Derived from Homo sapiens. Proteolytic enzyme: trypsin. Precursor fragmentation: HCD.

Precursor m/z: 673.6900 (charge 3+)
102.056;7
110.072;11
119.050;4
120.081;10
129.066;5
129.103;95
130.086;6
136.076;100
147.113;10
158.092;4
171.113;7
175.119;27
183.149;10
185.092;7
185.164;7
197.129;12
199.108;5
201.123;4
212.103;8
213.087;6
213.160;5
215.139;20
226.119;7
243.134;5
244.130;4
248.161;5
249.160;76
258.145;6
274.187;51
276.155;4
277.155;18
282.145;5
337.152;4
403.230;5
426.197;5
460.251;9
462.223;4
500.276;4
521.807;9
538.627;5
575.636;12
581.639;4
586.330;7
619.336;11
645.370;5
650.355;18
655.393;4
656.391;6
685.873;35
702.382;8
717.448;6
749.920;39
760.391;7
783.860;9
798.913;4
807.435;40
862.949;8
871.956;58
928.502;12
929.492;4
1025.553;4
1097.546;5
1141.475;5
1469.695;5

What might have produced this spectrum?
{"YLEDKAQELARLEGEVR": "confident, 99%"}

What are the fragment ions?
mz,ion
175.119,y1
274.187,y2
403.230,y3
460.251,y4
702.382,y6
521.807,y9^2
586.330,y10^2
650.355,y11^2
685.873,y12^2
749.920,y13^2
807.435,y14^2
538.627,y14^3
871.956,y15^2
581.639,y15^3
928.502,y16^2
619.336,y16^3
277.155,b2
158.092,y1-NH3
862.949,y15-H2O^2
249.160,a2
215.139,internal LE-CO
243.134,internal LE
244.130,internal DK
102.056,E immonium
136.076,Y immonium